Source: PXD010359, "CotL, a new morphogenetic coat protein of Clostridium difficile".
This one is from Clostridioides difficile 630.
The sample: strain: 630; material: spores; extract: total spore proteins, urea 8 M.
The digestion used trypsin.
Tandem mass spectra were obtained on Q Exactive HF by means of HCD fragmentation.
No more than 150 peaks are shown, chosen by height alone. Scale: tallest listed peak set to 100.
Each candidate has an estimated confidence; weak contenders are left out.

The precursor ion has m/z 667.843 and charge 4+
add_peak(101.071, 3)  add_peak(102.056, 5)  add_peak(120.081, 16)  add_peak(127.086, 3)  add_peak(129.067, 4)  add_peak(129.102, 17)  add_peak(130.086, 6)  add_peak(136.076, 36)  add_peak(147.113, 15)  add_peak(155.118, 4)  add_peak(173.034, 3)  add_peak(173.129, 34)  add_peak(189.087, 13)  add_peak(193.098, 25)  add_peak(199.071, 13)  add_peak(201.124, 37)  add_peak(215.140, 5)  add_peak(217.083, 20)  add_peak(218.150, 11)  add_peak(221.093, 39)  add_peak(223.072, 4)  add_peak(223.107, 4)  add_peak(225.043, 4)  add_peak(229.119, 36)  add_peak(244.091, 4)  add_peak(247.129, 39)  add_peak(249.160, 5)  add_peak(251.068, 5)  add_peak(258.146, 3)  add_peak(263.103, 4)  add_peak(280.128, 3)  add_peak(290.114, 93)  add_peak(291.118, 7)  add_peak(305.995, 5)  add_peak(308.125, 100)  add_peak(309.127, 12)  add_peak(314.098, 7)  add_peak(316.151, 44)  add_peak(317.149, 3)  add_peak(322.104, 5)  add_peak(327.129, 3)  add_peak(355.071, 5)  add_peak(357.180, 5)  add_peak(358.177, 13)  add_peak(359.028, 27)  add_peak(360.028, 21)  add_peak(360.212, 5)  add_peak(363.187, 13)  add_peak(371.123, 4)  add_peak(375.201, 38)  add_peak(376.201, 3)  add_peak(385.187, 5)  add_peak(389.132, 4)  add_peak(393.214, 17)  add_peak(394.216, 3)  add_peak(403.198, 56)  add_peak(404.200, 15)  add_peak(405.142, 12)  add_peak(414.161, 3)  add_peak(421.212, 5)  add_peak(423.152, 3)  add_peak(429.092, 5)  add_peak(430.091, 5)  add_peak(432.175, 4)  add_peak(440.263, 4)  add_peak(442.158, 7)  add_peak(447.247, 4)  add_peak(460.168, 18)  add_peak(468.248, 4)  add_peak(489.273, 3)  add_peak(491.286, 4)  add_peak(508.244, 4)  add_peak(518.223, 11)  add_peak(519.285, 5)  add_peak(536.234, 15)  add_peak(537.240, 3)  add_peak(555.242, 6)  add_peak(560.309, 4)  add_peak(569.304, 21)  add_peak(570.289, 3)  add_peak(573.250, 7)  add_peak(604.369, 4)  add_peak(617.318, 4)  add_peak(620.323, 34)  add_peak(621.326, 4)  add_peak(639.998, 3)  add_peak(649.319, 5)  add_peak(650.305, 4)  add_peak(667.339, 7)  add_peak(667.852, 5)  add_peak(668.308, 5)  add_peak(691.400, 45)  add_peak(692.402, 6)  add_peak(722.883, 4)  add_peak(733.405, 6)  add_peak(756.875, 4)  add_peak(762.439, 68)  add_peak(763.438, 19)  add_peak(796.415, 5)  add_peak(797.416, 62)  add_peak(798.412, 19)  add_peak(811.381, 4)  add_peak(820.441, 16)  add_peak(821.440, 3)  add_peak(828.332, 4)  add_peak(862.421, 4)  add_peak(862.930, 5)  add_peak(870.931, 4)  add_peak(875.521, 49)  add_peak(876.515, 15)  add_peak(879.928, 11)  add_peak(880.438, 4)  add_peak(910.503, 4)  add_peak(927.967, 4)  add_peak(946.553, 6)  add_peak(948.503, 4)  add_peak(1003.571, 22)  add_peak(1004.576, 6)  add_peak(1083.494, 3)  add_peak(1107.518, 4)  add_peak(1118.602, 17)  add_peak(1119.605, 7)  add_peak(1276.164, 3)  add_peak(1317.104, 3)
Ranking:
* (+26)-RGSIEIDIPKDHGFEQSLTGVSEK 45%
What each peak is: y1 = 147.113, y3 = 363.187, y5 = 519.285, y6 = 620.323, y7 = 733.405, y8 = 820.441, y9 = 948.503, y16++ = 879.928, b4 = 440.263, b5 = 569.304, b7 = 797.416, b8 = 910.503, b13++ = 722.883, b14++ = 796.415, y1-H2O = 129.102, y1-NH3 = 130.086, y2-H2O = 258.146, y16-H2O++ = 870.931, y17-NH3++ = 927.967, b8-NH3++ = 447.247, b10-NH3 = 1118.602, b11-NH3++ = 617.318, imm Q = 101.071, imm E = 102.056, imm F = 120.081, y6 isotope = 621.326, b7 isotope = 798.412, y8 isotope = 821.440, b10-NH3 isotope = 1119.605